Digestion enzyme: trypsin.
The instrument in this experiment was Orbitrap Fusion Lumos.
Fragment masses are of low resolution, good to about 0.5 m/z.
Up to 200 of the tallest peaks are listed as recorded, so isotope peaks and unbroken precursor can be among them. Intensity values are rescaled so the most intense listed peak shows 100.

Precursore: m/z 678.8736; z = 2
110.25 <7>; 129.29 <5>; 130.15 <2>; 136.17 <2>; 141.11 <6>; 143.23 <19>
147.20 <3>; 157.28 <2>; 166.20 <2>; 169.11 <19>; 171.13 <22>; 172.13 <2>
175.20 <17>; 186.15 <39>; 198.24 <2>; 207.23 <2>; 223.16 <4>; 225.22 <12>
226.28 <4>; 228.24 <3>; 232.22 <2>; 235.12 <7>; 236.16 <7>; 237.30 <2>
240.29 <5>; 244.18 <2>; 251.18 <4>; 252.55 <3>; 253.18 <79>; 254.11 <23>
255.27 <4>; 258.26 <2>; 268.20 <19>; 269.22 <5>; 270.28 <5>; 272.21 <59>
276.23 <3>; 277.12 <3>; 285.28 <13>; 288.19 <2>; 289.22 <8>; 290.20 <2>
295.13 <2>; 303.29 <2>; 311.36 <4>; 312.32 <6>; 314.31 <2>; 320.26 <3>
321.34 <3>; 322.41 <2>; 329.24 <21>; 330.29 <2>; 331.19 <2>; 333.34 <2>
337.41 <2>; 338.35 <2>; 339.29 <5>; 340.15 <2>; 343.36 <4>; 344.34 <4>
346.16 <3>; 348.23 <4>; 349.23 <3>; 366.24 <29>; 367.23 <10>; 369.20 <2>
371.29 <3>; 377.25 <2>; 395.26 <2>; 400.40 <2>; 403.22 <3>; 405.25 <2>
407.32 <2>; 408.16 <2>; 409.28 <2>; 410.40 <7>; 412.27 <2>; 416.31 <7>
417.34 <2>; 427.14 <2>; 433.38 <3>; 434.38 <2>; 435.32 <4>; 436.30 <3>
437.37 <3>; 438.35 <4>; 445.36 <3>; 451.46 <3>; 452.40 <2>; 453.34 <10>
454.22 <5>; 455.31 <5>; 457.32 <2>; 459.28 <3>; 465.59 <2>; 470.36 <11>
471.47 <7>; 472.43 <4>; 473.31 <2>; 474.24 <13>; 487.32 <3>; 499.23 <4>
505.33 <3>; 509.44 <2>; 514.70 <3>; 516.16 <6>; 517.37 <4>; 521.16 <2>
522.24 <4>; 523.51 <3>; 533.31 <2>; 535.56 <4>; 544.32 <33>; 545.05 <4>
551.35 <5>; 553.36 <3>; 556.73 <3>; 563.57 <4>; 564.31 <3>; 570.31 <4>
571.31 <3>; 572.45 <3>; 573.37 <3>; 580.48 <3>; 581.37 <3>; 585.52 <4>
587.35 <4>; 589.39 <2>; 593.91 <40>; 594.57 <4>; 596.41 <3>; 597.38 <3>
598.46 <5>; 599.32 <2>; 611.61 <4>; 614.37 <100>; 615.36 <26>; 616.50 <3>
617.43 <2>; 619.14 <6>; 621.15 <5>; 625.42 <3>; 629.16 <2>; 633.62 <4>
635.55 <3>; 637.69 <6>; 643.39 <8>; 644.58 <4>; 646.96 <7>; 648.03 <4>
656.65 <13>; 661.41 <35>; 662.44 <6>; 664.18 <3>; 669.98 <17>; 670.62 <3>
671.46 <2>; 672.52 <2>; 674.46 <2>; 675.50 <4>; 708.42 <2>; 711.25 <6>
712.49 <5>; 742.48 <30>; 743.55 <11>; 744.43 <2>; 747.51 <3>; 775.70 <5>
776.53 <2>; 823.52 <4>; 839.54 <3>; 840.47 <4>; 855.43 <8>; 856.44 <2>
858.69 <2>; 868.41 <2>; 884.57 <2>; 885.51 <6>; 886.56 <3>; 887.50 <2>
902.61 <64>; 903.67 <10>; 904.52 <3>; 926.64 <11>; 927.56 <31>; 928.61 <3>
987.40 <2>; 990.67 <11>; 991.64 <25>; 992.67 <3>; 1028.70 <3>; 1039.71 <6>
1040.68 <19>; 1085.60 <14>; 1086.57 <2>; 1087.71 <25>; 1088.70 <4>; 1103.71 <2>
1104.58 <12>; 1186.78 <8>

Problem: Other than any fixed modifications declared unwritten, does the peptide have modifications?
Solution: Yes, record carbamidomethylation on K4 and carbamidomethylation on C5.

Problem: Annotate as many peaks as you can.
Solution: a2 (143.23), b2 (171.13), y1 (175.20), y2 (232.22), y3 (329.24), y4 (416.31), y4 isotope (417.34), b4-H2O (437.37), b4-NH3 (438.35), b4 (455.31), y9^2+ (544.32), a5 (587.35), y10^2+ (593.91), y6-H2O (596.41), y6 (614.37), b5 (615.36), b5 isotope (616.50), precursor-H2O^2+ (669.98), y7 (742.48), b7-NH3 (823.52), b7 (840.47), y8-NH3 (885.51), y8-NH3 isotope (886.56), y8 (902.61), y8 isotope (903.67), b9 (1028.70), y9 (1087.71), y9 isotope (1088.70), y10 (1186.78)

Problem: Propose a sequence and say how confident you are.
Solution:
1) AVVK(cam)C(cam)KPTSPGR	0.90

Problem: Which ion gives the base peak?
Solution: m/z: 614.37 | Ion: y6 | Description: the last 6 residues (PTSPGR), charge 1+

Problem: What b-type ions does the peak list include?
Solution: b2, b4, b5, b7 and b9.